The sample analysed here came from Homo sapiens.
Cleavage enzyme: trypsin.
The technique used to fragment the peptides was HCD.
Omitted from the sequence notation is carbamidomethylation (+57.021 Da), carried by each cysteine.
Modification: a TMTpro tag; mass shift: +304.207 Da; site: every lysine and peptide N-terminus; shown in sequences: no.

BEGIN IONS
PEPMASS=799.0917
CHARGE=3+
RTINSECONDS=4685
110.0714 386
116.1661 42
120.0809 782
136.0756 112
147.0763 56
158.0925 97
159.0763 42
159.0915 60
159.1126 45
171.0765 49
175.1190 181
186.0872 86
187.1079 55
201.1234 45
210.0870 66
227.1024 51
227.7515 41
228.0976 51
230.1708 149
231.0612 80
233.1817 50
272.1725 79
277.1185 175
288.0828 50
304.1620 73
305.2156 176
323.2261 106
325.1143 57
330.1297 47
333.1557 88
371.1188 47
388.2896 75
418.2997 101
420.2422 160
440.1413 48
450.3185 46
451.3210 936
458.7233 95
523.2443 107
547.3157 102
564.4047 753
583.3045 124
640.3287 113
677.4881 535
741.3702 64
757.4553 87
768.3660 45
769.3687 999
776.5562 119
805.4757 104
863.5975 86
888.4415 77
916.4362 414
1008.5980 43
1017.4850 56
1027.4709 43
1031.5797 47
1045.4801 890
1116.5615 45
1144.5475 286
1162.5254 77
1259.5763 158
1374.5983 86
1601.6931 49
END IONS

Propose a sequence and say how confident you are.
1. DYGEFEVDDGTSVLLK - 0.99

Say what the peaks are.
769.3687: b4+
451.3210: y1+
1045.4801: b6+
120.0809: imm F
564.4047: y2+
677.4881: y3+
916.4362: b5+
1144.5475: b7+
305.2156: whole tag
277.1185: int(EF)
420.2422: b1+
1259.5763: b8+
583.3045: b2+
776.5562: y4+
640.3287: b3+
136.0756: imm Y
1374.5983: b9+
231.0612: int(DD)
888.4415: a5+
741.3702: a4+
1017.4850: a6+
187.1079: int(SV)
288.0828: int(DDG)
1601.6931: b12-H2O+
330.1297: int(VDD)
159.1126: int(SV-CO)
1027.4709: b6-H2O+
159.0763: int(GT)